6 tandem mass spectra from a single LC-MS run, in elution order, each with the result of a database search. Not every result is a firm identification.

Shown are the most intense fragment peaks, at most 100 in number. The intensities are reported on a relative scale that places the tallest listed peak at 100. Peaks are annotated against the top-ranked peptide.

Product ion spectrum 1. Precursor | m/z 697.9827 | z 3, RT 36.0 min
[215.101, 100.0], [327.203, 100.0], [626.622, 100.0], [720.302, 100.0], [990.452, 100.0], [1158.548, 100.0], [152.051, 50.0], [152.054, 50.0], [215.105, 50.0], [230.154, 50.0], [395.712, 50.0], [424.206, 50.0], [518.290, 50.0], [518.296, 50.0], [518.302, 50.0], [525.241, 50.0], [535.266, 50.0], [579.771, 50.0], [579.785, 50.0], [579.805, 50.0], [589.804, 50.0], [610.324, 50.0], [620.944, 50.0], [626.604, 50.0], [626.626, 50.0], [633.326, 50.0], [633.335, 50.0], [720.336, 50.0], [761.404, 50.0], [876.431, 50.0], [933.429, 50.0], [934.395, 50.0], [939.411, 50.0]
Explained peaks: 518.30: y5, 633.33: y6 +D, 933.43: y10, 990.45: y11 +G, 1158.55: y13 +PA, 579.77: y13(2+), 939.41: y19(2+), 215.10: b2 +VD, 934.40: b8, 230.15: y2-H2O, 610.32: b6-H3PO4, 327.20: internal PTK, 720.30: internal PTKS(ph)PE
Interpretation: VDPTKS(ph)PEPAGGDGADAQATK
Estimated probability: 80%
Other candidates: VDPT(ph)KSPEPAGGDGADAQATK, 5%
Taxon: Chlamydomonas reinhardtii

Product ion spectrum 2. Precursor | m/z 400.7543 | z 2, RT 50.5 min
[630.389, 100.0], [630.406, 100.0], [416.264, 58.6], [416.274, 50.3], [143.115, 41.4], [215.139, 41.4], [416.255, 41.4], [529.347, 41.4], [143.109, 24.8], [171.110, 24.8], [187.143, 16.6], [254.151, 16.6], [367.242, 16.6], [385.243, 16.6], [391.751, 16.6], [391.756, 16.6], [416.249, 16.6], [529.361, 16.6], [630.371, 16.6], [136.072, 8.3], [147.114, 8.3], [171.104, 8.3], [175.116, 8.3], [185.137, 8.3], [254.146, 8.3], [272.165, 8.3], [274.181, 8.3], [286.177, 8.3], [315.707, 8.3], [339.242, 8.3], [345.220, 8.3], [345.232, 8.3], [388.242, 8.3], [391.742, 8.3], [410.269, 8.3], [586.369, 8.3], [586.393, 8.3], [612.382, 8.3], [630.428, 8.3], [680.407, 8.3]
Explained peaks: 175.12: y1 +R, 274.18: y2 +V, 345.22: y3 +A, 416.26: y4 +A, 529.35: y5 +L, 630.39: y6 +T, 171.11: b2 +AV, 272.17: b3 +T, 385.24: b4 +L, 612.38: y6-H2O, 254.15: b3-H2O, 143.12: a2, 391.75: prec-H2O(2+), 286.18: internal TLA
Interpretation: AVTLAAVR
Estimated probability: 98%
Theoretical neutral mass: 799.4916 Da
Taxon: Chlamydomonas reinhardtii

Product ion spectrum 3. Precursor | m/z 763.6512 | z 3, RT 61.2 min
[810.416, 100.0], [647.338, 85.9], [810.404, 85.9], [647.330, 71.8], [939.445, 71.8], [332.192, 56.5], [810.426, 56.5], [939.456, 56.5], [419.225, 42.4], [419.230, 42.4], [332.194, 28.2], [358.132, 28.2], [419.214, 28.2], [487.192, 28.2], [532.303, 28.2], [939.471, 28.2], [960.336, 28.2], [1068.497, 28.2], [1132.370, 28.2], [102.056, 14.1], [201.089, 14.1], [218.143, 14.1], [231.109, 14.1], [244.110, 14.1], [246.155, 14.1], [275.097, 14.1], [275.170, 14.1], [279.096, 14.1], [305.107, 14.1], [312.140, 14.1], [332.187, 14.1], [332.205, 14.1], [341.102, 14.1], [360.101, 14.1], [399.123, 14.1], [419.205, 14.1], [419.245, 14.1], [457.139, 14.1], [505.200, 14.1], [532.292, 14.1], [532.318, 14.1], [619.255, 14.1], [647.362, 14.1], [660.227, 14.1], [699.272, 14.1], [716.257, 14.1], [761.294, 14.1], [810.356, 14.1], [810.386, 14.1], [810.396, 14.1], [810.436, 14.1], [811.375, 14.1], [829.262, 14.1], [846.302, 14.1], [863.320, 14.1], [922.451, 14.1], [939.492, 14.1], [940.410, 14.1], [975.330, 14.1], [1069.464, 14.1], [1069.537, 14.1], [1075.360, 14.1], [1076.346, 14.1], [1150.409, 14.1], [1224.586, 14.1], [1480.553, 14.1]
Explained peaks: 275.17: y3 +GAK, 332.19: y4 +G, 419.23: y5 +S, 532.30: y6 +L, 647.34: y7 +D, 810.40: y8 +Y, 939.45: y9 +E, 1068.50: y10 +E, 358.13: b5, 505.20: b6 +F, 619.26: b8 +GG, 863.32: b10 +DE, 1150.41: b13 +DDG, 487.19: b6-H2O, 716.26: b9-H2O, 960.34: b11-H2O, 1075.36: b12-H2O, 1132.37: b13-H2O, 360.10: internal DED, 102.06: imm. E
Interpretation: DGAGGFGGDEDDGAEEYDLSGGAK
Estimated probability: 99%
Theoretical neutral mass: 2287.8989 Da
Taxon: Chlamydomonas reinhardtii

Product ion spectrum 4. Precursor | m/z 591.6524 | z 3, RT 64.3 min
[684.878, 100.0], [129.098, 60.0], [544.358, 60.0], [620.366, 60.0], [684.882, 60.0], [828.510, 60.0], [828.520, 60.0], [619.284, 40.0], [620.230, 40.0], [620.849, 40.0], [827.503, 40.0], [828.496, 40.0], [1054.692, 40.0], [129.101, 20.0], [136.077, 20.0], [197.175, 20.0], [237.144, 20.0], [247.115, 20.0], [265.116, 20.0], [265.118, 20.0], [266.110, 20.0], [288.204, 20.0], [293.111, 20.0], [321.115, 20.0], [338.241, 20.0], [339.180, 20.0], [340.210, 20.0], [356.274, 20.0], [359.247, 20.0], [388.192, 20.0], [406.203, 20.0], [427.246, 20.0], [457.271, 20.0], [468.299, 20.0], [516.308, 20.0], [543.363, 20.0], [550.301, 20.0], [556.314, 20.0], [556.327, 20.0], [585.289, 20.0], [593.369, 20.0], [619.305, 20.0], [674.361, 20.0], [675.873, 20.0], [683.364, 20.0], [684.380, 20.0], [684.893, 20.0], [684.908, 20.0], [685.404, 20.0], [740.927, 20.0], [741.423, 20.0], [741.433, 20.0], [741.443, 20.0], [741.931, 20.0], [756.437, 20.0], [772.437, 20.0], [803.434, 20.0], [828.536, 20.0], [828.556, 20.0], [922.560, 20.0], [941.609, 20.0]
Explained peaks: 288.20: y2 +LR, 359.25: y3 +A, 543.36: y5 +IA, 684.38: y14(2+), 740.93: y15(2+) +L, 293.11: b2 +EY, 406.20: b3 +L, 675.87: y14-NH3(2+), 388.19: b3-H2O, 265.12: a2, 136.08: imm. Y, 741.42: y15(2+) 13C, 741.43: y15(2+) 13C, 741.93: y15(2+) 13C2
Interpretation: EYLEGAGAARPDIAALR
Estimated probability: 90%
Theoretical neutral mass: 1771.9217 Da
Taxon: Chlamydomonas reinhardtii

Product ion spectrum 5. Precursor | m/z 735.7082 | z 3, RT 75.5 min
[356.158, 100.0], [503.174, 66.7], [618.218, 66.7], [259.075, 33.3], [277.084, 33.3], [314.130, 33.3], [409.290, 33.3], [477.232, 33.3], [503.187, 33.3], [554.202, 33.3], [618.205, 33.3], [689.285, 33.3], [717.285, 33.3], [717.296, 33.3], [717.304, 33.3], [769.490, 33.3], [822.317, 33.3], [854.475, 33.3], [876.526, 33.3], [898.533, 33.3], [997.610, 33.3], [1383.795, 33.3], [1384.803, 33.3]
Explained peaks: 822.32: y7, 769.49: b7, 898.53: b8 +E, 997.61: b9 +V, 1383.80: b13, 409.29: b4-H2O, 1384.80: b13 13C
Interpretation: ILSLKDVEVTEGVPEEM(ox)DVS
Estimated probability: 60%

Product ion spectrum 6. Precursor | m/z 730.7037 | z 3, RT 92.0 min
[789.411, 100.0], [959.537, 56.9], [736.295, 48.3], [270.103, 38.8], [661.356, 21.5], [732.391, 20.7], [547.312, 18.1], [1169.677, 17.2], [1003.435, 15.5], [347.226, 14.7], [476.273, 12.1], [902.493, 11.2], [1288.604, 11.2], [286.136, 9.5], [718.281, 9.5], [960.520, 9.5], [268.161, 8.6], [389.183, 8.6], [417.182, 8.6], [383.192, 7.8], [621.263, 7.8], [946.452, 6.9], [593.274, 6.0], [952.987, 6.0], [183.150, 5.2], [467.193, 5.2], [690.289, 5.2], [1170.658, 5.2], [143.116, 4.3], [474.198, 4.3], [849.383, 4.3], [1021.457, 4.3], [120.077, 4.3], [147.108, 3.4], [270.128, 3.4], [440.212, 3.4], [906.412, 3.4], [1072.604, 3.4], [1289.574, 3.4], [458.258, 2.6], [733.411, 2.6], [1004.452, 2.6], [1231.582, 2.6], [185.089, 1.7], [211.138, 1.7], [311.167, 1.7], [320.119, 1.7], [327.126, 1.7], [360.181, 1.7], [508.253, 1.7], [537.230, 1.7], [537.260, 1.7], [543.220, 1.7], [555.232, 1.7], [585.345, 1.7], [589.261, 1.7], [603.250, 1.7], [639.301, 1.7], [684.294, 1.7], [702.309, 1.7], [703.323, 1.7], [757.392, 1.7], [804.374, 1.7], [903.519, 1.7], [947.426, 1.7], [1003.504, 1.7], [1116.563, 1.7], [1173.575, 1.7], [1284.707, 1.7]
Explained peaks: 347.23: y3 +SLK, 476.27: y4 +E, 547.31: y5 +A, 661.36: y6 +N, 732.39: y7 +A, 789.41: y8 +G, 902.49: y9 +L, 1072.60: y11 +LG, 952.99: y19(2+), 286.14: b3 +GDL, 383.19: b4 +P, 440.21: b5 +G, 555.23: b6 +D, 702.31: b7 +F, 906.41: b9 +GF, 1231.58: b12 +DPL, 1288.60: b13 +G, 458.26: y4-H2O, 537.23: b6-H2O, 684.29: b7-H2O, 1003.44: b10-H2O, 467.19: internal DFGF, 474.20: internal PGDFG
Interpretation: GDLPGDFGFDPLGLGANAESLK
Estimated probability: 99%
Theoretical neutral mass: 2189.0641 Da
Taxon: Chlamydomonas reinhardtii

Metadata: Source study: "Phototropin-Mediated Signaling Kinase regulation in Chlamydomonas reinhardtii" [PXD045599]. Biological source: Chlamydomonas reinhardtii. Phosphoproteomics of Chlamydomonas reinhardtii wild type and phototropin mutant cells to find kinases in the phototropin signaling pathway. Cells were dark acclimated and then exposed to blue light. Digestion was done with trypsin. The data come from TripleTOF 5600.